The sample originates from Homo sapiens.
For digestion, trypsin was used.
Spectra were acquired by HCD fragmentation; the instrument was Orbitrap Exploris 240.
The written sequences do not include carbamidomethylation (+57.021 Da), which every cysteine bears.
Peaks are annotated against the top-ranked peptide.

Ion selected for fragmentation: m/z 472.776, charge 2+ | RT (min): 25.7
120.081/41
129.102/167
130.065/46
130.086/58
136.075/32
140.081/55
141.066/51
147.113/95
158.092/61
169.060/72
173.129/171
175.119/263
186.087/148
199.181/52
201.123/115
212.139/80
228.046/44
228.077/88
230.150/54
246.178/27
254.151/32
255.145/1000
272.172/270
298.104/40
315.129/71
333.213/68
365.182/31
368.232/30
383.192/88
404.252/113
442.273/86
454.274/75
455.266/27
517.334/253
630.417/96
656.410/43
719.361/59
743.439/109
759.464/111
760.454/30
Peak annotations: 517.334 y5, 129.102 y1-H2O, 186.087 b2, 404.252 y4, 759.464 y7, 630.417 y6, 147.113 y1, 169.060 b2-NH3, 315.129 b3, 333.213 y3, 158.092 a2, 130.086 y1-NH3, 298.104 b3-NH3, 246.178 y2
ID: ANEILASVK
Confidence in the match: 0.99
Close rivals: none found
Mods: none
Elemental formula: C41H73N11O14
Theoretical neutral mass: 943.5338 Da
Intensity explained: 32%
Backbone bonds with an ion: 7 of 8
Protein: Podocalyxin (PODXL, O00592)
Neutral mass: 943.537 Da
Residues the ladder does not order: A1-N2